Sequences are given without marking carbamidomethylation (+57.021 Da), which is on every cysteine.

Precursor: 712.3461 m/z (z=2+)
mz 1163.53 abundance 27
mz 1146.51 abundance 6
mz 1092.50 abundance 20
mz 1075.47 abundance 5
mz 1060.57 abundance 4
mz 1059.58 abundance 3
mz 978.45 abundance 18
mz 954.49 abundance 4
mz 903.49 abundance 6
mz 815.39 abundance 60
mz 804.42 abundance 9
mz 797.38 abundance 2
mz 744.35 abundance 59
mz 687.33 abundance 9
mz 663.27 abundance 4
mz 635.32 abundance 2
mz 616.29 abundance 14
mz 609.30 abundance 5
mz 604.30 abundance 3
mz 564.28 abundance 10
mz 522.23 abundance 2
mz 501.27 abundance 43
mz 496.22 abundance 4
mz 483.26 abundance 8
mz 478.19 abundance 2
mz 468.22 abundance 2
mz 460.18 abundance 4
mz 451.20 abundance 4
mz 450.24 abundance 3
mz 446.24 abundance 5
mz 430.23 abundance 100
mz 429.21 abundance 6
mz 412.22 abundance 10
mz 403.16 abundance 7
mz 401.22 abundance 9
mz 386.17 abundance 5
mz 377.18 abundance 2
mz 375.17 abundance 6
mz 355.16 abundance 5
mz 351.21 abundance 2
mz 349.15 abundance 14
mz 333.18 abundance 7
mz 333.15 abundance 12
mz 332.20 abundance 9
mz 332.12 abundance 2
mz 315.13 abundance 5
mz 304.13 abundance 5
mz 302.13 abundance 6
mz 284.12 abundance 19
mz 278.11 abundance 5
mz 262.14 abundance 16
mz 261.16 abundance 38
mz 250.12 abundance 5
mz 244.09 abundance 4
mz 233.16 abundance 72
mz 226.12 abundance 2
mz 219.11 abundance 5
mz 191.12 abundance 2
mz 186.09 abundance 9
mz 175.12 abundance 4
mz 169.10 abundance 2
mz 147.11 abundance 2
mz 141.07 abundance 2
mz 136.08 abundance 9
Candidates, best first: {"LFANYAGADAPADK": "99%"}
Modified residues: none; Molecular formula: C64H94N16O21; Calculated monoisotopic mass: 1422.6779 Da; Mass error: -0.2 ppm; Bonds covered: 12 of 13; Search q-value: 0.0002; From protein: Myosin-7 (Myh7, Q91Z83); Taxon: Mus musculus; Peptide ends: one end was not made by the enzyme; Order taken from the database: L1-F2
Fragment matches: 430.23 [y(4)]; 233.16 [a(2)]; 815.39 [y(9)]; 744.35 [y(8)]; 501.27 [y(5)]; 261.16 [b(2)]; 1163.53 [y(12)]; 1092.50 [y(11)]; 284.12 [DAP internal]; 978.45 [y(10)]; 262.14 [y(2)]; 349.15 [ANY internal]; 616.29 [y(6)]; 333.15 [FAN internal]; 412.22 [y(4)-H2O]; 186.09 [AN internal]; 687.33 [y(7)]; 136.08 [imm. Y]; 332.20 [b(3)]; 483.26 [y(5)-H2O]; 333.18 [y(3)]; 429.21 [b(4)-NH3]; 1146.51 [y(12)-NH3]; 250.12 [NY-CO internal]; 219.11 [FA internal]; 446.24 [b(4)]; 278.11 [NY internal]; 315.13 [AGAD internal]; 355.16 [ADAP internal]; 1075.47 [y(11)-NH3]; 609.30 [b(5)]; 496.22 [FANY internal]; 244.09 [GAD internal]; 797.38 [y(9)-H2O]; 169.10 [AP internal]; 147.11 [y(1)]; 191.12 [FA-CO internal]

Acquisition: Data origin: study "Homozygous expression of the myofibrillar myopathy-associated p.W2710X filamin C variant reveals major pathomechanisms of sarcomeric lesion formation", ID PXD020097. The analysed material came from Mus musculus. Sample conditions: material: soleus muscle fiber sarcoplasm, laser-microdissected; extract: tryptic digest. The enzyme used for digestion was trypsin. The instrument in this experiment was Q Exactive.